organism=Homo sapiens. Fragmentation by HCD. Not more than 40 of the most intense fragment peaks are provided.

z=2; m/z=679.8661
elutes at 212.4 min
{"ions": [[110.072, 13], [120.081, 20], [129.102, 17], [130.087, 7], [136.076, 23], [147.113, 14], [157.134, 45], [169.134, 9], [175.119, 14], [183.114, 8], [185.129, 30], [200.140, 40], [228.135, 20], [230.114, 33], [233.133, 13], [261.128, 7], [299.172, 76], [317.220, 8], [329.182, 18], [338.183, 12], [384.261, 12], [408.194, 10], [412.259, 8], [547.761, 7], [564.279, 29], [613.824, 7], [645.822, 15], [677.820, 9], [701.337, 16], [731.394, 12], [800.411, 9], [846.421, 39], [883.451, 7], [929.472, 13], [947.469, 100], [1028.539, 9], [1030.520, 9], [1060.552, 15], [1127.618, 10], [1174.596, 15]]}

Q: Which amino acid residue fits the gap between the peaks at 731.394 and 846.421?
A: The interval measures 115.027 and matches asparagine (N) with deamidation, residue mass 115.027.

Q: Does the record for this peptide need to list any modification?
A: Yes. To be listed: deamidation on N6.

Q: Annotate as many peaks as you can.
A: 147.113 -> y1 +K, 317.220 -> y3 +AV, 731.394 -> y7, 846.421 -> y8 +N[Deamidated], 947.469 -> y9 +T, 1060.552 -> y10 +I, 1174.596 -> y11 +N, 185.129 -> b2 +AI, 299.172 -> b3 +N, 412.259 -> b4 +I, 129.102 -> y1-H2O, 130.087 -> y1-NH3, 157.134 -> a2, 384.261 -> a4, 200.140 -> internal IN-CO, 228.135 -> internal IN, 329.182 -> internal NIT

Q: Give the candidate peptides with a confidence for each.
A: AINITN[Deamidated]GEEVAVK (high)

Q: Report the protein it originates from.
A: Casein kinase I isoform alpha (CSNK1A1, P48729), residues 34 to 46.